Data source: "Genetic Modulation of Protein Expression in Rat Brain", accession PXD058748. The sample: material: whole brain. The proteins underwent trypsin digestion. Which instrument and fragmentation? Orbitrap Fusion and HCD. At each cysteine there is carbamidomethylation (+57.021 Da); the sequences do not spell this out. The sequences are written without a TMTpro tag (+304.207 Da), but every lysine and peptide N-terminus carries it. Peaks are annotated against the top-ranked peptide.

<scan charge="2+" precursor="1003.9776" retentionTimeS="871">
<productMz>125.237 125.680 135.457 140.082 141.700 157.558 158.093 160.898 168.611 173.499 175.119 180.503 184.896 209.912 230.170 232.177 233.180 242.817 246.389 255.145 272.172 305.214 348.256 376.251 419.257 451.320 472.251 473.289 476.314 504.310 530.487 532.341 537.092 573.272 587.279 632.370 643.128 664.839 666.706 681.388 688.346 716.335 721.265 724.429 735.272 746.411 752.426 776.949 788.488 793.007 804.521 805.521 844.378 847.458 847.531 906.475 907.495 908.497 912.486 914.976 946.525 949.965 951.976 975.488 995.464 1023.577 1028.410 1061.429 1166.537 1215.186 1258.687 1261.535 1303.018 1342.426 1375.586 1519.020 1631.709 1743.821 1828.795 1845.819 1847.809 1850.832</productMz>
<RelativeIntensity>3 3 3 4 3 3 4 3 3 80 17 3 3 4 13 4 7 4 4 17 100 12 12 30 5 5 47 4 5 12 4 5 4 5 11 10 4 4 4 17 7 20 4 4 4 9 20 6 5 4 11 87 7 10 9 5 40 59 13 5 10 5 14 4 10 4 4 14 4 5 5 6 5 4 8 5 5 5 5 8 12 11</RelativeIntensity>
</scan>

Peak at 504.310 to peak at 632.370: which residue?
The difference is 128.060, which corresponds to glutamine (Q), residue mass 128.059.

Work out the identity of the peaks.
y(1) +R	175.119
y(2) +P	272.172
y(4) +AE	472.251
y(5) +D	587.279
y(8) +GAE	844.378
y(10) +GC	1061.429
y(13) +NTV	1375.586
y(15) +QQ	1631.709
b(1) +A	376.251
b(2) +Q	504.310
b(3) +Q	632.370
b(4) +N	746.411
b(5) +T	847.458
b(6) +V	946.525
y(1)-NH3	158.093
y(2)-NH3	255.145
a(1)	348.256
a(2)	476.314
p-NH3^2	995.464
whole tag	305.214

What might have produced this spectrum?
AQQNTVGCGAEDAEPR 99%

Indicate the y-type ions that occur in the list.
y1, y2, y4, y5, y8, y10, y13 and y15.

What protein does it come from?
protein-ribulosamine 3-kinase (Fn3k, D3ZZU8), residues 123 to 138.